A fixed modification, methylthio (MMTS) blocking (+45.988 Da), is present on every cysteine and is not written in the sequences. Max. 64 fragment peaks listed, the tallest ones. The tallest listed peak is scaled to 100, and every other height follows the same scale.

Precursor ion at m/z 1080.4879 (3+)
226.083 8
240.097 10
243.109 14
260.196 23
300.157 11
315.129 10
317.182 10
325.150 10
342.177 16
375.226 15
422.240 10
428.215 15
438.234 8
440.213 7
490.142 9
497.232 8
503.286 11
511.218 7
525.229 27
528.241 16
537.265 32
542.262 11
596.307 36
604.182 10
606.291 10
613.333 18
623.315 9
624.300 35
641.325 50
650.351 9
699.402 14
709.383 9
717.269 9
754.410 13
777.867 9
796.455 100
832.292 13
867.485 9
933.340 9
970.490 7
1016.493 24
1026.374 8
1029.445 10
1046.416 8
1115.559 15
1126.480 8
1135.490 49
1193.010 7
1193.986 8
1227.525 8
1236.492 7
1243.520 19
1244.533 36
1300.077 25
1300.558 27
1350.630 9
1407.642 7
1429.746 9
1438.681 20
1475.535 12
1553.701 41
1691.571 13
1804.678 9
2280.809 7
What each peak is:
* 260.196 = y2 +IK
* 375.226 = y3 +D
* 503.286 = y4 +Q
* 699.402 = y6 +PV
* 796.455 = y7 +P
* 867.485 = y8 +A
* 1016.493 = y9 +C
* 1115.559 = y10 +V
* 1438.681 = y13 +GHE
* 1553.701 = y14 +N(+0.98)
* 1029.445 = y18²⁺
* 1135.490 = y20²⁺ +PD
* 1193.010 = y21²⁺ +D
* 1243.520 = y22²⁺ +T
* 1300.077 = y23²⁺ +I
* 300.157 = b3 +LGE
* 428.215 = b4 +Q
* 542.262 = b5 +N
* 641.325 = b6 +V
* 754.410 = b7 +I
* 970.490 = b9 +TD
* 1126.480 = y20-H2O²⁺
* 525.229 = b5-NH3
* 623.315 = b6-H2O
* 624.300 = b6-NH3
* 613.333 = a6
* 243.109 = int. QN
* 315.129 = int. GEQ
* 342.177 = int. QNV
* 422.240 = int. PPVQ
* 440.213 = int. PVQD
* 490.142 = int. PDCQ
* 537.265 = int. PPVQD
* 604.182 = int. PDCQN
* 650.351 = int. PPVQDI
* 717.269 = int. PDCQNI
Sequence: LGEQNVITDPDCQNIN(+0.98)GHEVCAPPVQDIK
Match confidence: 0.98
Alternative assignments: n/a
Modifications: deamidation on N16
Calculated monoisotopic mass: 3238.4403 Da
Mass error: +0.5 ppm
Matched intensity: 68%
Backbone bonds with an ion: 18 of 28

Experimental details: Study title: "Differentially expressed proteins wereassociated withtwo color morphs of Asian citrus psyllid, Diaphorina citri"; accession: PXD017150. Sample origin: Diaphorina citri. Enzyme: trypsin. MS used: Q Exactive.